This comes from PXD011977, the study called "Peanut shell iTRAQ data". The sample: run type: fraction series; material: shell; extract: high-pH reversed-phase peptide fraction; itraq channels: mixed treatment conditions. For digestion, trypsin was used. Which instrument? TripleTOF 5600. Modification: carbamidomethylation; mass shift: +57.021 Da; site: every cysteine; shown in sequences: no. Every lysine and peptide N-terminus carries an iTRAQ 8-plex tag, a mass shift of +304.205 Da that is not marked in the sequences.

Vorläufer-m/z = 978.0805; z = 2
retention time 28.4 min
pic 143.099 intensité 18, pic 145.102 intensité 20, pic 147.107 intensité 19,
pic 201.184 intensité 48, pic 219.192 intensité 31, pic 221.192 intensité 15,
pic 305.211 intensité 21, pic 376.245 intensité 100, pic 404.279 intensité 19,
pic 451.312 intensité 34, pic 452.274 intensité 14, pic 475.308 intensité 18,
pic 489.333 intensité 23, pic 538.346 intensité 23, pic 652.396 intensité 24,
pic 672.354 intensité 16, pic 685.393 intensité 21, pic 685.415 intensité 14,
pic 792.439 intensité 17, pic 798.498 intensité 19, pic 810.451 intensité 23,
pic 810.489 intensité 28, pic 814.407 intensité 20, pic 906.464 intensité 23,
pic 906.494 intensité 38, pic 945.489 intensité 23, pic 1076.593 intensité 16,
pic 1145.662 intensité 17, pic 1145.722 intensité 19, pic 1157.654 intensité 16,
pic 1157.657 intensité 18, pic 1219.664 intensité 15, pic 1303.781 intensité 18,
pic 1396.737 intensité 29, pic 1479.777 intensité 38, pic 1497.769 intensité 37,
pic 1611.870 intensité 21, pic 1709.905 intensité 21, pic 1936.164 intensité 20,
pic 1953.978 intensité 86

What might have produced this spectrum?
{"ALYSAPIHIFSK": "high, 99%"}

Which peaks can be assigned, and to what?
451.31 = y1; 538.35 = y2; 685.42 = y3; 798.50 = y4; 1303.78 = y9; 376.25 = b1; 489.33 = b2; 652.40 = b3; 810.45 = b5; 1157.66 = b8; 792.44 = b5-H2O; 305.21 = cleaved tag

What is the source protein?
Legume lectin domain-containing protein (Ahy_A07g036498, A0A445CGD5), residues 51 to 62; number of other genes with the same peptide: 1.

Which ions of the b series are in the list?
b1, b2, b3, b5 and b8.

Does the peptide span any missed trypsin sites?
No, none.

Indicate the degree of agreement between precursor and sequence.
m/z calculated: 978.0823. Resulting error: -1.9 ppm.